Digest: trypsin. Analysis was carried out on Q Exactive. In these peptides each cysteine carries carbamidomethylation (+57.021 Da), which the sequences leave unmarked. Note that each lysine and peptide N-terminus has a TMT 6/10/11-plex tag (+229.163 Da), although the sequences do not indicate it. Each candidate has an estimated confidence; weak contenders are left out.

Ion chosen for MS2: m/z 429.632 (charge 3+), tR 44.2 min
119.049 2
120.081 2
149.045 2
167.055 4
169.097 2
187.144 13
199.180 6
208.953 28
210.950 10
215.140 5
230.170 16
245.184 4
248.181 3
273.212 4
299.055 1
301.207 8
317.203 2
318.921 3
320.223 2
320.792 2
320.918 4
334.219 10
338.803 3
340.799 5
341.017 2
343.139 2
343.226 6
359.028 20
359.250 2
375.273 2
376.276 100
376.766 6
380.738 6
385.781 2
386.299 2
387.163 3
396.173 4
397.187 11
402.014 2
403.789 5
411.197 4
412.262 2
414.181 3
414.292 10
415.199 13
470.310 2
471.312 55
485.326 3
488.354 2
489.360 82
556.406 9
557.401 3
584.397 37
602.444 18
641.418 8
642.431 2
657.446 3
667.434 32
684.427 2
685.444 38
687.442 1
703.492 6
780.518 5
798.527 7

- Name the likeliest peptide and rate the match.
  ALGITLIK [99%]

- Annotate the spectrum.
  internal-IT-CO (187.144), internal-IT (215.140), intact tag (230.170), y2++ (245.184), a1 (273.212), b1 (301.207), y1-NH3 (359.250), y1 (376.276), a2 (386.299), b2 (414.292), b3 (471.312), y7-NH3++ (485.326), y2 (489.360), a4 (556.406), b4 (584.397), y3 (602.444), a5 (657.446), b5-H2O (667.434), b5 (685.444), y4 (703.492), b6-H2O (780.518), b6 (798.527)

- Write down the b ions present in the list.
  b1, b2, b3, b4, b5 and b6.

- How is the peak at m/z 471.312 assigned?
  The peak at m/z 471.312 is b3: the first 3 residues (ALG), charge 1+.